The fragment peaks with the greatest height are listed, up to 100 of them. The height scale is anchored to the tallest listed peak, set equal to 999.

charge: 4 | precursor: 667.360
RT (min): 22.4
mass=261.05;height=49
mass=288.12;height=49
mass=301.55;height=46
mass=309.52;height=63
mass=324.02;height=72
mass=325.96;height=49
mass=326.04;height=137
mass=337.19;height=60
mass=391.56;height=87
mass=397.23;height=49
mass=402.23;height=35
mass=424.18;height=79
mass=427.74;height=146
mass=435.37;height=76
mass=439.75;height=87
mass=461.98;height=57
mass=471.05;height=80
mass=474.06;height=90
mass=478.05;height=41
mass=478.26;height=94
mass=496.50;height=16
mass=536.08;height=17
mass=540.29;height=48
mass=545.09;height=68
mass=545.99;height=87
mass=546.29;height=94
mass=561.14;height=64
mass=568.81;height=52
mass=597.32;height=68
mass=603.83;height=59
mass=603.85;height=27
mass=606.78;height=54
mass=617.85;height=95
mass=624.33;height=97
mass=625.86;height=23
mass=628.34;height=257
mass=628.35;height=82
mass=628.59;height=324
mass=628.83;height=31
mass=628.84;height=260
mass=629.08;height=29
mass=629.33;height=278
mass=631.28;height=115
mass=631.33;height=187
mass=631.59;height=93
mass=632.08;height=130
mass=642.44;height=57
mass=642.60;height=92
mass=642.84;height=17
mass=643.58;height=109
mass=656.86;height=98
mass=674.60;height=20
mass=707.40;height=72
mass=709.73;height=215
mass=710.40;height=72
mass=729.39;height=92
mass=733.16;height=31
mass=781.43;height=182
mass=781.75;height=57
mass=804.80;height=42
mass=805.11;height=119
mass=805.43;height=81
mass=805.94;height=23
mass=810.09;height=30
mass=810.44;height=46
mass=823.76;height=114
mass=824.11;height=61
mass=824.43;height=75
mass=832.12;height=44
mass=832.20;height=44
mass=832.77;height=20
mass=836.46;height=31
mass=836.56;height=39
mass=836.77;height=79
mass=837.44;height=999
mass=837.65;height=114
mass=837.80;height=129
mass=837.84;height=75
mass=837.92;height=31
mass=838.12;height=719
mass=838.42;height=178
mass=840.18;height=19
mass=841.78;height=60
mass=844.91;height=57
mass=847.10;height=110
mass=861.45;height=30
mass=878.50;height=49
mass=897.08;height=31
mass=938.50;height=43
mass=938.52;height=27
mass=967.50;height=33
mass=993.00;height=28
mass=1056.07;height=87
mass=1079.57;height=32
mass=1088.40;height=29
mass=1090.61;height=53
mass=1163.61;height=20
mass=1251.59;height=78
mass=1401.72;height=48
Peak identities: -
Best hit: unidentified

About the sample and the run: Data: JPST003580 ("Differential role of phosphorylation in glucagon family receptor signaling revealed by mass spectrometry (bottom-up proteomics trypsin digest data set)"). Sampled organism(s): Homo sapiens. Sample details: strain: FreeStyle 293-F; material: cells; treatment: biotinylated GCGR antagonist; dose: 1 µM; time: 10 min. The protease here was trypsin.